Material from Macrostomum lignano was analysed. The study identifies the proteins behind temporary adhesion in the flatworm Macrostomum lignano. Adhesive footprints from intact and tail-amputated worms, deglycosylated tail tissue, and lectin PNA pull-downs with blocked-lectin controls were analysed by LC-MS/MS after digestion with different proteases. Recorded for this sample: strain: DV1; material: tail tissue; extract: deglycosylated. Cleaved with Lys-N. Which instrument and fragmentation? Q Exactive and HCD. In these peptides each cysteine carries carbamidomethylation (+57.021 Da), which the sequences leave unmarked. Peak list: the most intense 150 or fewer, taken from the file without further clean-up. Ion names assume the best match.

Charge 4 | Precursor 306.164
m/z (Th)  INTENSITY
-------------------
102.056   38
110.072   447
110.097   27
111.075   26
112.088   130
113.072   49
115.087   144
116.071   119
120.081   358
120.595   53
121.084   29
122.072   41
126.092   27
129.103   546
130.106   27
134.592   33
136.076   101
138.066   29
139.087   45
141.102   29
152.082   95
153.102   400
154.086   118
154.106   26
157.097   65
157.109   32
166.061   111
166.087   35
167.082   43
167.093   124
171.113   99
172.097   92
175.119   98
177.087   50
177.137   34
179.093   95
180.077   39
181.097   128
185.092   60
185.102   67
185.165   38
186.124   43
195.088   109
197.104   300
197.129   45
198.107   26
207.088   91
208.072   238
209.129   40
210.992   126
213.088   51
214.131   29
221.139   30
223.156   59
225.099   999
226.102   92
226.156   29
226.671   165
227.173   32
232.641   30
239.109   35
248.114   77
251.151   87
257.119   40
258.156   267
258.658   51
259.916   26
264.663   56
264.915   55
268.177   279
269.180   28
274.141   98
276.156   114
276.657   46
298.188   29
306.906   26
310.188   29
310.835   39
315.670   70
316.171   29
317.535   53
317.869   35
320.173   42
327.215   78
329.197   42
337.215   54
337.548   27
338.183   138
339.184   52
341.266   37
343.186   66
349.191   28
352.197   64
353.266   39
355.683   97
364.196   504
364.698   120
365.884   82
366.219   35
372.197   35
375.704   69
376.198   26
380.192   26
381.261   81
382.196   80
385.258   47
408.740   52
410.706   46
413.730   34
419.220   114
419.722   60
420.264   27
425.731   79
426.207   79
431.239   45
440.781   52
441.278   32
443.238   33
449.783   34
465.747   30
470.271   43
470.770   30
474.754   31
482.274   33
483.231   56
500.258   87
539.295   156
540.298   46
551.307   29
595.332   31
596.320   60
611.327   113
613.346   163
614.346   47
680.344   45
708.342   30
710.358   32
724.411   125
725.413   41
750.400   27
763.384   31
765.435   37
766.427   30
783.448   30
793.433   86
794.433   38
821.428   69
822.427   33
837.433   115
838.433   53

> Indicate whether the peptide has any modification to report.
Nope.

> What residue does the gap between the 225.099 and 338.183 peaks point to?
The step is 113.084; leucine or isoleucine (L/I) has residue mass 113.084 and matches it.

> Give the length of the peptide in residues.
12 residues.

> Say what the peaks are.
177.087 y(2) +SA, 274.141 y(3) +P, 225.099 b(2) +SH, 338.183 b(3) +L, 551.307 b(5) +GR, 276.156 b(5)(2+), 763.384 b(7) +PD, 382.196 b(7)(2+), 410.706 b(8)(2+) +G, 474.754 b(9)(2+) +K, 349.191 b(10)(3+) +P, 207.088 b(2)-H2O, 320.173 b(3)-H2O, 465.747 b(9)-H2O(2+), 197.104 a(2), 310.188 a(3), 327.215 int(LGR), 426.207 int(GRPD), 110.072 imm(H), 112.088 imm(R-NH3), 111.075 imm(H) M+1, 198.107 a(2) M+1, 226.102 b(2) M+1, 276.657 b(5)(2+) M+1, 339.184 b(3) M+1

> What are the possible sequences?
* SHLGRPDGKPSA | 99%

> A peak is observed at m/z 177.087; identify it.
Peak m/z 177.087 -> y(2): the last 2 residues (SA), charge 1+.